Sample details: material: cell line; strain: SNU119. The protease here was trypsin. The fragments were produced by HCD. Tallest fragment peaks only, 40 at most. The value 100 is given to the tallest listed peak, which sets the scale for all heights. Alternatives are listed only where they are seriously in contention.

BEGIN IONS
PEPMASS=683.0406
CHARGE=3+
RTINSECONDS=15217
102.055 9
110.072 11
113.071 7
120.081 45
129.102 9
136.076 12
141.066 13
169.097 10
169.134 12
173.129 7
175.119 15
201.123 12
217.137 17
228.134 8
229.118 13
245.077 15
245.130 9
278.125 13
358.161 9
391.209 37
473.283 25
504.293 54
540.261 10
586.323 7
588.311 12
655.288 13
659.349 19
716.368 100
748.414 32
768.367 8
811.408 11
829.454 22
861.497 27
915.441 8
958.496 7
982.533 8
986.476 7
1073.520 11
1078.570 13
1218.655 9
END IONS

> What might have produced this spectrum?
[Carbamyl]-PHIIPFILDEIGADVQAR
Match confidence: 99%

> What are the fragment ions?
immonium E	102.055
immonium H	110.072
a1	113.071
immonium F	120.081
b1	141.066
y1	175.119
int. LD-CO	201.123
int. VQ	228.134
int. LD	229.118
int. DE	245.077
int. PF	245.130
b2	278.125
int. LDE	358.161
b3	391.209
y4	473.283
b4	504.293
int. PFILD	586.323
y5	588.311
y6	659.349
y7	716.368
b6	748.414
y8	829.454
b7	861.497
y9	958.496
y10	1073.520
b10	1218.655

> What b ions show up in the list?
b1, b2, b3, b4, b6, b7 and b10.

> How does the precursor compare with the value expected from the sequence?
theoretical_mz=683.0372; error=+5.0 ppm.

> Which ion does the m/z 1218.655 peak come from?
What appears at m/z 1218.655 is b10, namely the first 10 residues (PHIIPFILDE), charge 1+.